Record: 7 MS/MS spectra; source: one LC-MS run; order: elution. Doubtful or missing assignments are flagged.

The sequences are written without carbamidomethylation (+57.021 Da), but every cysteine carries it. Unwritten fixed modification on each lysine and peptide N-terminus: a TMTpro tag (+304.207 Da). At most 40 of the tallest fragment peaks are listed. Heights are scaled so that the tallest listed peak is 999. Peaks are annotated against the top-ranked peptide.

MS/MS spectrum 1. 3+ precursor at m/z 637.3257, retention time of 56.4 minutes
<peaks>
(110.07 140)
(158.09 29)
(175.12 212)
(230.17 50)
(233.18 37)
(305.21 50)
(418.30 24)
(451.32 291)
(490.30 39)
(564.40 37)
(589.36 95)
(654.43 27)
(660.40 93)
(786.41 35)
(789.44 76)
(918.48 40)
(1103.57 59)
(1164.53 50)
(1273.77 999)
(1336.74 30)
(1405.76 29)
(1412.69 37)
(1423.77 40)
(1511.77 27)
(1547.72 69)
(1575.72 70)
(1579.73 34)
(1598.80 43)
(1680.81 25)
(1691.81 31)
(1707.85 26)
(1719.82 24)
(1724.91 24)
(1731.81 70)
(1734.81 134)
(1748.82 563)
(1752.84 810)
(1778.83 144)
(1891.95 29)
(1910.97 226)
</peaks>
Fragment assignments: none made
Call: no peptide assigned
Neutral mass: 1908.955 Da

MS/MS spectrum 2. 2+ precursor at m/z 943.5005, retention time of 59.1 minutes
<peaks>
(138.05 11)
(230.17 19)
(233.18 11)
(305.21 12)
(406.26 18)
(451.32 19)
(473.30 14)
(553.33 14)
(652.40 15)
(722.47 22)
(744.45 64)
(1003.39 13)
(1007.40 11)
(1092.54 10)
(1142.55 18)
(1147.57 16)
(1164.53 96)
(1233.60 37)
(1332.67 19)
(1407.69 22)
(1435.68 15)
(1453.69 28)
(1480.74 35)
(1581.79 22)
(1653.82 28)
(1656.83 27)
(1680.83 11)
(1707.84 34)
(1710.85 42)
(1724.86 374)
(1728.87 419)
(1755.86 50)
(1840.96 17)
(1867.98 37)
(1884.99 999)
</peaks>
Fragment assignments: 451.32 [y1], 722.47 [y4], 1147.57 [y8], 1480.74 [y11], 406.26 [b1], 553.33 [b2], 652.40 [b3], 1164.53 [b8], 1435.68 [b11], 1407.69 [a11], 305.21 [tag ion]
Call: TFVSGACDASIK with a sodium ion in place of a proton (+21.982 Da); the site is not settled
Match confidence: 40%
Neutral mass: 1884.986 Da

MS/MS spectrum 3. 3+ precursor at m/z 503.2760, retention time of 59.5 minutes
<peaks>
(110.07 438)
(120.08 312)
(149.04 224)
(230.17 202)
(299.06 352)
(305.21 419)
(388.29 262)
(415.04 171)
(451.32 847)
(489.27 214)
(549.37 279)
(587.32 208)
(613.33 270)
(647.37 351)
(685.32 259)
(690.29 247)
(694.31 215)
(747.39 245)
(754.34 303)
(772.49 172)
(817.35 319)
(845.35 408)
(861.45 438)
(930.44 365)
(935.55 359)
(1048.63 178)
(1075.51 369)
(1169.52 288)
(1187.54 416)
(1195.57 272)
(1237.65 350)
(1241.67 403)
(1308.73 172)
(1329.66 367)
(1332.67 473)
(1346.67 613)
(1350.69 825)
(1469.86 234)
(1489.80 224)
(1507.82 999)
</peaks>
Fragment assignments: 451.32 [y1], 685.32 [b4], 845.35 [b5], 817.35 [a5], 1507.82 [p], 305.21 [tag ion]
Call: GLGDCLVK, carrying a calcium ion in place of two protons (+37.947 Da) at an undetermined site
Match confidence: 40%
Neutral mass: 1506.806 Da

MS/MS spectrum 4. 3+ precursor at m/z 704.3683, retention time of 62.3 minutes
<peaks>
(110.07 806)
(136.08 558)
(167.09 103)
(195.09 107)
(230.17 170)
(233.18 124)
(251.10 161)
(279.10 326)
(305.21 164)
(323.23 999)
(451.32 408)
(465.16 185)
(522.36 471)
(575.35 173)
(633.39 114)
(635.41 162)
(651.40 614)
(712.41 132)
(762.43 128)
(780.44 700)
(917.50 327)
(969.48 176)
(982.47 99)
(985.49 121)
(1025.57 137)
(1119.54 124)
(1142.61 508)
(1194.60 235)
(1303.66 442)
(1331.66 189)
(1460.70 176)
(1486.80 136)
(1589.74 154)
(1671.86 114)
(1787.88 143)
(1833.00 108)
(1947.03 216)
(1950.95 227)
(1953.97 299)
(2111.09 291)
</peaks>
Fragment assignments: 451.32 [y1], 522.36 [y2], 651.40 [y3], 780.44 [y4], 917.50 [y5], 1142.61 [y8], 969.48 [b6], 1194.60 [b9], 1331.66 [b10], 1460.70 [b11], 1589.74 [b12], 633.39 [y3-H2O], 762.43 [y4-H2O], 1303.66 [a10], 2111.09 [p], 167.09 [internal-GH-CO], 195.09 [internal-GH], 110.07 [imm. H], 136.08 [imm. Y], 305.21 [tag ion]
Call: YDADLSPAGHEEAK
Match confidence: 90%
Molecular formula: C80[13C]14H145N19[15N]4O31
Precursor error: +0.1 ppm
Matched intensity: 62%
Species: Rattus norvegicus
Neutral mass: 2110.083 Da

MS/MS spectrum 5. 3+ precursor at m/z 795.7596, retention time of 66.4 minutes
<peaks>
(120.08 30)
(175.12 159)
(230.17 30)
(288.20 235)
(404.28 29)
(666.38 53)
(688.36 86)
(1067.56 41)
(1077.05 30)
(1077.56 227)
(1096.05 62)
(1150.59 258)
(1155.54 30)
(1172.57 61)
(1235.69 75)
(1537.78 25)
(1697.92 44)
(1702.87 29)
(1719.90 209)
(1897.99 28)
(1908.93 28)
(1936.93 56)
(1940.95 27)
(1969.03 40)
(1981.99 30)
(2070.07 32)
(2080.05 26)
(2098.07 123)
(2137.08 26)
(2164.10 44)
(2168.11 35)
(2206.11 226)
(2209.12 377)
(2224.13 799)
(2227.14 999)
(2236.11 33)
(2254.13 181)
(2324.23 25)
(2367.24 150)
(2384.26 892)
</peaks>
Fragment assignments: 175.12 [y1], 288.20 [y2], 1150.59 [y11], 1697.92 [y13], 1981.99 [y15], 404.28 [b1], 688.36 [b3], 1235.69 [b5], 1897.99 [b12], 1969.03 [b13], 2098.07 [b14], 2080.05 [b14-H2O], 2070.07 [a14], 120.08 [imm. F]
Call: VFDKDGNGYISAAELR with a sodium ion in place of a proton (+21.982 Da) (unlocalised)
Match confidence: 40%
Neutral mass: 2384.257 Da

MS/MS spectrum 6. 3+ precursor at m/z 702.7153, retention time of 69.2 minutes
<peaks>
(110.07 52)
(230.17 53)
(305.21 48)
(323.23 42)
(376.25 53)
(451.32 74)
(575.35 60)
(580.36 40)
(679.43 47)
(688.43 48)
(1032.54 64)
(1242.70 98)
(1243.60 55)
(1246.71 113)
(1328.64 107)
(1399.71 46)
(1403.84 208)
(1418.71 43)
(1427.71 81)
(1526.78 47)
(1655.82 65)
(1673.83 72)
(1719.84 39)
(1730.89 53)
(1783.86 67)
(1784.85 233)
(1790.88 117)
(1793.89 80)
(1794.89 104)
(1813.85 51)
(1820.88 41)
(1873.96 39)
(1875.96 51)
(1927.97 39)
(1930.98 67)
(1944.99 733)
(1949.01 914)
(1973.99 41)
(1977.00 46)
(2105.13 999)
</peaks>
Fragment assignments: none made
Call: no reliable match
Neutral mass: 2105.124 Da

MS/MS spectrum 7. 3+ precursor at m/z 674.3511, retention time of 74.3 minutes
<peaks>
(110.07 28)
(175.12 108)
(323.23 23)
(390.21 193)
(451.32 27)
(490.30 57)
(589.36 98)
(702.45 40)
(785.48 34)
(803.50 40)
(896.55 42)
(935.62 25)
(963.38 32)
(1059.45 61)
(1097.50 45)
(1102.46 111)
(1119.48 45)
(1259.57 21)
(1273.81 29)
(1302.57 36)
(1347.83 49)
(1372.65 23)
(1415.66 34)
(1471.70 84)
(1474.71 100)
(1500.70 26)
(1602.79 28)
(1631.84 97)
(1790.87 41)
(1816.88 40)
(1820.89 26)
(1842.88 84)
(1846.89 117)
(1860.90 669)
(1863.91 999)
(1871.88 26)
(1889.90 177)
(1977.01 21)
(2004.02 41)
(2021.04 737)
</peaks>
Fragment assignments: 175.12 [y1], 390.21 [y3], 1119.48 [y9], 1602.79 [y14], 490.30 [b2], 589.36 [b3], 702.45 [b4], 803.50 [b5], 1631.84 [b12], 1102.46 [y9-NH3], 1302.57 [y11-NH3], 1415.66 [y12-NH3], 785.48 [b5-H2O], 2021.04 [p]
Call: NAVITVPAYFNDSQR and a sodium ion in place of a proton (+21.982 Da), position not fixed by the fragments
Match confidence: 90%
Neutral mass: 2020.031 Da

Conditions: Biological source: Rattus norvegicus. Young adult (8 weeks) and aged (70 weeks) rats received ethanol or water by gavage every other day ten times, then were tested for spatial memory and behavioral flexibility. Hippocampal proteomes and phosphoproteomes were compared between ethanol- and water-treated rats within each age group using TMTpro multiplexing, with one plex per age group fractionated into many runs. Proteolytic enzyme: trypsin. Instrument = Q Exactive HF.